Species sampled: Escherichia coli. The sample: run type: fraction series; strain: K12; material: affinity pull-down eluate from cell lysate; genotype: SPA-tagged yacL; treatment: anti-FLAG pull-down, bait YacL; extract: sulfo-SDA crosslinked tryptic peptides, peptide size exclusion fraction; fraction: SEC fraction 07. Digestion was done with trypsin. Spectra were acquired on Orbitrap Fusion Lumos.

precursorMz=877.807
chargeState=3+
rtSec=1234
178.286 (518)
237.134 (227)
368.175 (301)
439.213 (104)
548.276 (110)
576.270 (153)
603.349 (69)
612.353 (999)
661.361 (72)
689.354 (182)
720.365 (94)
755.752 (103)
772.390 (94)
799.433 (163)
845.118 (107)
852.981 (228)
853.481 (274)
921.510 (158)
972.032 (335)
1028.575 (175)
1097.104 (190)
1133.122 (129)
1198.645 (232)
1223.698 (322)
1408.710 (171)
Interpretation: VHMAHITHPLVGDPVYGGRPRPPK
Match confidence: 0.90
Lower-ranked matches: none close
Modifications: none; Formula: C119H187N37O29S; Calculated mass: 2630.4016 Da; Matched intensity: 74%; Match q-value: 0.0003; Taxon: Escherichia coli; Observed mass: 2630.399 Da; Order taken from the database: V1-H2, P9-D13, P14-K24
Labelled peaks:
mz,ion
237.134,b2
368.175,b3
439.213,b4
548.276,a5
576.270,b5
612.353,y11^2
661.361,a6
689.354,b6
772.390,b7-H2O
852.981,y16^2
853.481,y16^2 13C
921.510,y17^2
972.032,y18^2
1028.575,y19^2
1097.104,y20^2
1223.698,y11
1408.710,b13